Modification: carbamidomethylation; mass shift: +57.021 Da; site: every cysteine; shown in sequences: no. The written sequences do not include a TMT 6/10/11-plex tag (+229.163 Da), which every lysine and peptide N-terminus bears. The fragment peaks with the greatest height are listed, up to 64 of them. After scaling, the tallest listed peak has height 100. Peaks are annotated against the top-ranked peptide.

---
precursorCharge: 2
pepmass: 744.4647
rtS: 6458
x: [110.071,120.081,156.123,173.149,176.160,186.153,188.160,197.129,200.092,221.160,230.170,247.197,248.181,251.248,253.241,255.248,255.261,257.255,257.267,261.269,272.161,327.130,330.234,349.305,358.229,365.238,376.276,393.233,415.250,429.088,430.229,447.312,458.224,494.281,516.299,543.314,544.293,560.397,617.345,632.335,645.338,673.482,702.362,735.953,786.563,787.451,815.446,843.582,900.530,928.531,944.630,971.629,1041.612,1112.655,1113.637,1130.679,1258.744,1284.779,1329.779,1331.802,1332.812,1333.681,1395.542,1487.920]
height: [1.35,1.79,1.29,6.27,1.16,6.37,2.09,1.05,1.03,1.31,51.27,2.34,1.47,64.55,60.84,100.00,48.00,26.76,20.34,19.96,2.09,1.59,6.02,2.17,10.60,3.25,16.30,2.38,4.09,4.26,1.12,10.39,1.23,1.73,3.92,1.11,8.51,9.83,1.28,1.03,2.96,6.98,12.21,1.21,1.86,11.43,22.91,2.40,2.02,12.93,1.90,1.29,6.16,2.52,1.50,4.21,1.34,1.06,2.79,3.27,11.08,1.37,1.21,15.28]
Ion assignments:
- intact tag, 230.170
- b6, 815.446
- y1, 376.276
- precursor, 1487.920
- b7, 928.531
- b5, 702.362
- a6, 787.451
- b1, 358.229
- y2, 447.312
- y3, 560.397
- b3, 544.293
- y4, 673.482
- b8, 1041.612
- a1, 330.234
- b2, 415.250
- a3, 516.299
- b4, 645.338
- b9, 1112.655
- y6, 843.582
- internal-TGL, 272.161
- a7, 900.530
- y7, 944.630
- y5, 786.563
- a4, 617.345
- precursor-NH3(2+), 735.953
Proposed sequence: QGETGLLLAK
Conf.: 99%
Molecular formula: C61[13C]8H120N14[15N]2O19; Monoisotopic mass: 1486.9125 Da; Precursor mass error: +1.6 ppm; Bonds covered: 9 of 9; Source protein: long-chain-fatty-acid--CoA ligase (A0A3Q2E6S1); Position in protein: 430-439; Taxon: Cyprinodon variegatus

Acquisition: Source organism: Cyprinodon variegatus. Conditions of this sample: run type: fraction series; material: liver; sex: male; TMT mix: 5 ethinyl estradiol 100 ng/L pools and 5 solvent control (DMSO) pools; time: 7 days exposure. The digest was prepared with trypsin. The instrument was LTQ Orbitrap Elite.